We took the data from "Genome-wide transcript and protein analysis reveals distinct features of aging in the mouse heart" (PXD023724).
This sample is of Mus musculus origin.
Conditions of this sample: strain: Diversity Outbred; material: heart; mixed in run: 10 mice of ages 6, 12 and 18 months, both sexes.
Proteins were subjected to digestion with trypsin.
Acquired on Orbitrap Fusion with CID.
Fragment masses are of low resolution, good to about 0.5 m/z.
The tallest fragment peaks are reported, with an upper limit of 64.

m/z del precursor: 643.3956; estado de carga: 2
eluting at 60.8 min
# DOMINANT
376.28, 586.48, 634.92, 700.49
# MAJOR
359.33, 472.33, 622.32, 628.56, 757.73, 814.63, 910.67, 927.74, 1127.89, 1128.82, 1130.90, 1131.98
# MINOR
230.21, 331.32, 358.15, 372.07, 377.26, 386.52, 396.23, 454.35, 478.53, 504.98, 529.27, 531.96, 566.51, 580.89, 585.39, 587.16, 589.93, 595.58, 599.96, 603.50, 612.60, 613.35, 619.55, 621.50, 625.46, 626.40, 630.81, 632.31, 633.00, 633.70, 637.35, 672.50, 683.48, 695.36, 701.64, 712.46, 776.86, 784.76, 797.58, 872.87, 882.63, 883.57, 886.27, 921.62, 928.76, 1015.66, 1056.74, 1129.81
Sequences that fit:
  [TMT6plex]-ELGGNPLK[TMT6plex] (99%)
PTMs: a TMT 6/10/11-plex tag on the N-terminus and a TMT 6/10/11-plex tag on K8; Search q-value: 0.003; Protein match: Decorin (Dcn, P28654); Position in protein: 175-182; Species: Mus musculus; Precursor neutral mass: 1284.777 Da
Peak annotations:
- 331.32: a1
- 359.33: b1
- 376.28: y1
- 377.26: y1+i
- 454.35: b2-18
- 472.33: b2
- 586.48: y3 or b4
- 672.50: a5
- 700.49: y4 or b5
- 757.73: y5
- 797.58: b6
- 814.63: y6
- 882.63: a7
- 910.67: b7
- 927.74: y7
- 928.76: y7+i